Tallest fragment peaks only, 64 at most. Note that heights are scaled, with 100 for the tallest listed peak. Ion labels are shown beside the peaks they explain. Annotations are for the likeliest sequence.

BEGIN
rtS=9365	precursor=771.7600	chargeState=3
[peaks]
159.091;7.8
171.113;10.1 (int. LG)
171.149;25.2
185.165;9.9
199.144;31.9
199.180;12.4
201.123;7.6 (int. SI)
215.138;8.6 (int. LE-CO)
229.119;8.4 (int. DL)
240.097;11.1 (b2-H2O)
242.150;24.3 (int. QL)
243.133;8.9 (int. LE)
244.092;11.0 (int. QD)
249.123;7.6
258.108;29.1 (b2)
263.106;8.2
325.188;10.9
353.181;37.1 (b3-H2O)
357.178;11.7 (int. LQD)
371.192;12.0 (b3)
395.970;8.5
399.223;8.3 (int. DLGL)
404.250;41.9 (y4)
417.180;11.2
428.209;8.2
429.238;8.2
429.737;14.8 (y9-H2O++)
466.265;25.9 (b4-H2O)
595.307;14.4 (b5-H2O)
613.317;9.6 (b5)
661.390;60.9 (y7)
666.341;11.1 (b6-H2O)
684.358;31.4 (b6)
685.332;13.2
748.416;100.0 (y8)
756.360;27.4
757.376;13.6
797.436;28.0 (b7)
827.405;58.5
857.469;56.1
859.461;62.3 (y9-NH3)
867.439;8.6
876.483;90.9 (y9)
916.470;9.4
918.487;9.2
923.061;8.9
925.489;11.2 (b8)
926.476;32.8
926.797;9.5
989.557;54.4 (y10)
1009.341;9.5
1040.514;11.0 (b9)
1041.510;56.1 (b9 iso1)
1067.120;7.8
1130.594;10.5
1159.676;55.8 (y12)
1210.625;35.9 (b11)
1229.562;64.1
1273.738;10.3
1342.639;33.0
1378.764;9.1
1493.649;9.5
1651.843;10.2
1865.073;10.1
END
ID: EQLLEALQDLGLLQSGSISGLK via the M+1 peak
Match probability: 50%
Not ruled out: EQLLEALQ(deam)DLGLLQSGSISGLK, probability 40%
Either deamidation, or the instrument picked a heavier isotope.
Protein: U8 snoRNA-decapping enzyme (NUDT16, Q96DE0); Position in protein: 169-190

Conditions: This sample is of Homo sapiens origin. Experimental condition: material: monocyte culture supernatant (secretome); method: SDS-PAGE in-gel digest, nanoLC-MS/MS Q Exactive HCD, label-free. The protease here was trypsin. Precursor fragmentation: HCD.